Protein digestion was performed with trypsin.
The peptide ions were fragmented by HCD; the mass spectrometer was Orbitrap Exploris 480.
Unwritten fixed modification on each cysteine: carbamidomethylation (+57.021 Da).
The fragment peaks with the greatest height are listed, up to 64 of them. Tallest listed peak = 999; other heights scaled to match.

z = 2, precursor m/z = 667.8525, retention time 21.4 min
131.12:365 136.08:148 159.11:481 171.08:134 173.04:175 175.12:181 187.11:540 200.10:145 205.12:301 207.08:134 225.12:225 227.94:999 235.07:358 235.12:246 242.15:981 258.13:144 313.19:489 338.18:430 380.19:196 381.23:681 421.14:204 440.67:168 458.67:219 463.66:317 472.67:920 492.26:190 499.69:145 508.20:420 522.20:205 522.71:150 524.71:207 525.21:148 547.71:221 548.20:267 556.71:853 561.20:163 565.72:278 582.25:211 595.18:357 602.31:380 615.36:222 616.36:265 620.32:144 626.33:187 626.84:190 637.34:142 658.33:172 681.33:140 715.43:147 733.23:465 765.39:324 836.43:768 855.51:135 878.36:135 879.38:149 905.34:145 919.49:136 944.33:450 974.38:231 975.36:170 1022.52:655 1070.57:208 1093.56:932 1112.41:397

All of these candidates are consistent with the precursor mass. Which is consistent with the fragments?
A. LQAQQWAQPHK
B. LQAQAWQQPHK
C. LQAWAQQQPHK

Option C.

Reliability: very high, 99%
Peaks accounted for:
242.15 b2
1093.56 y9
836.43 y7
381.23 y3
1022.52 y8
313.19 b3
765.39 y6
225.12 b2-NH3
492.26 y4-NH3
620.32 y5-NH3
637.34 y5
681.33 b6-NH3